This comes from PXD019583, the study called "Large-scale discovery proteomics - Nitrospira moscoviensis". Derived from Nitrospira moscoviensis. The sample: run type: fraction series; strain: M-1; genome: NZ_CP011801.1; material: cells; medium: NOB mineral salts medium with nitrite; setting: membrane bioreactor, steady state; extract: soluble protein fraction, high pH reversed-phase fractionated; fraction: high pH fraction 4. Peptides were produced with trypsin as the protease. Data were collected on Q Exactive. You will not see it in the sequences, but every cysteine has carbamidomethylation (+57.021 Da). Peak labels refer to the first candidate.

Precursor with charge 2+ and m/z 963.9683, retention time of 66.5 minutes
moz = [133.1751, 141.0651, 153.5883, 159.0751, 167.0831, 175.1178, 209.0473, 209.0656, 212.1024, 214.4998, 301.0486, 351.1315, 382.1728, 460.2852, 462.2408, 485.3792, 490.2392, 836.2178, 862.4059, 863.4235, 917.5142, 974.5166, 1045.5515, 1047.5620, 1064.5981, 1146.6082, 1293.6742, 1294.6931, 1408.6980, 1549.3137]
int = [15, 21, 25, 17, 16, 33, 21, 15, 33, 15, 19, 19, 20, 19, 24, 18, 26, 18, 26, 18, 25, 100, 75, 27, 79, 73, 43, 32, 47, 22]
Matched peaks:
175.1178,y1
460.2852,y4
974.5166,y9
1045.5515,y10
1146.6082,y11
1293.6742,y12
1408.6980,y13
159.0751,b2
141.0651,b2-H2O
212.1024,b3-H2O
Shortlist:
- GTASTTDFTAGSIQETLAR: very strong
Theoretical neutral mass: 1925.9330 Da
Intensity explained: 49%
Backbone bonds with an ion: 8 of 18
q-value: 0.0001
From protein: Putative Peptidase U62, TldE-like (NITMOv2_4830, A0A0K2GJR6)
Protein positions: 76-94
Species: Nitrospira moscoviensis
Measured neutral mass: 1925.922 Da